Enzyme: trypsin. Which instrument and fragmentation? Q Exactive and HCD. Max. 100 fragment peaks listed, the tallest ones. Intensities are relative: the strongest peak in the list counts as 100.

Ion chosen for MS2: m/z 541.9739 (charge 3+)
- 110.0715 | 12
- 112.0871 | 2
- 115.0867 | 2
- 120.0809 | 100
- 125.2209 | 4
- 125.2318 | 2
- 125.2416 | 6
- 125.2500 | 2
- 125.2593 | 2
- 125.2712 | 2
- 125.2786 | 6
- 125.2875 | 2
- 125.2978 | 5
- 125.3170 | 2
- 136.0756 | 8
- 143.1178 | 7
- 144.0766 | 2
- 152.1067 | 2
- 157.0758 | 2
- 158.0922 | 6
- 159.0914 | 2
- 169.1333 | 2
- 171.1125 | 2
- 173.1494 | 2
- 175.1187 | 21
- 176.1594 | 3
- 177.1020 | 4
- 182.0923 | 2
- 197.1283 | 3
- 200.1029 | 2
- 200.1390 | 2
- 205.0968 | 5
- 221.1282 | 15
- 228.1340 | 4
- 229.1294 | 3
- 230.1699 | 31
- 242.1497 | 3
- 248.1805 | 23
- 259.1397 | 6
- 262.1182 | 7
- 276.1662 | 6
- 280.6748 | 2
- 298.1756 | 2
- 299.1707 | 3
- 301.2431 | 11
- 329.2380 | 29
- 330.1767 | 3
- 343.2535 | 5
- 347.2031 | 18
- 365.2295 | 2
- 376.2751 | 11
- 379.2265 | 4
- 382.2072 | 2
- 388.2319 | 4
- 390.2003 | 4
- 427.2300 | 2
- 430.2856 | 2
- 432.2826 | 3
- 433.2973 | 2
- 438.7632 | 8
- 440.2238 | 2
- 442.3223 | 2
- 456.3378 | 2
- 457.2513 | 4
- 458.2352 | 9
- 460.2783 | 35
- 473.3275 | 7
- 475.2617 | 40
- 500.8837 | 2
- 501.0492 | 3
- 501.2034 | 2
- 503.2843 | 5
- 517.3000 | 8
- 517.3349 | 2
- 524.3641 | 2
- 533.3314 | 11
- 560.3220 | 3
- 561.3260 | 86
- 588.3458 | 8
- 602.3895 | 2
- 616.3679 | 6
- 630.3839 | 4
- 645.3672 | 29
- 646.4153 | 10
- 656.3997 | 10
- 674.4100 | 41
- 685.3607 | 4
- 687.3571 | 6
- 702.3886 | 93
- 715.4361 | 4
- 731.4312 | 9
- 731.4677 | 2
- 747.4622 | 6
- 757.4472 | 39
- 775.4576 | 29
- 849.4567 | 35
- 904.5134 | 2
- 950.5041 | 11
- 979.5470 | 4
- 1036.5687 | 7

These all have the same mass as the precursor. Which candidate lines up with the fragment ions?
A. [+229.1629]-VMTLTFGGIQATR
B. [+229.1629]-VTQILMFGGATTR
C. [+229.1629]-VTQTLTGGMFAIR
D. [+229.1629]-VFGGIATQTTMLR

A ([+229.1629]-VMTLTFGGIQATR).

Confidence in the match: high
What each peak is:
y1 175.1187
y2 276.1662
y3 347.2031
y4 475.2617
y5 588.3458
y6 645.3672
y7 702.3886
y8 849.4567
y9 950.5041
b1 329.2380
b2 460.2783
b3 561.3260
b4 674.4100
b5 775.4576
b7 979.5470
b8 1036.5687
y1-NH3 158.0922
y2-NH3 259.1397
y3-NH3 330.1767
y4-H2O 457.2513
y4-NH3 458.2352
y4-H2O(2+) 229.1294
y7-NH3 685.3607
b4-H2O 656.3997
b5-H2O 757.4472
b6-H2O 904.5134
a1 301.2431
a2 432.2826
a3 533.3314
a4 646.4153
a5 747.4622
int. GI-CO 143.1178
int. GI 171.1125
int. FG-CO 177.1020
int. QA 200.1029
int. FG 205.0968
int. GGI 228.1340
int. IQ 242.1497
int. FGG 262.1182
int. GIQ 299.1707
imm. R-NH3 112.0871
imm. F 120.0809
tag ion 230.1699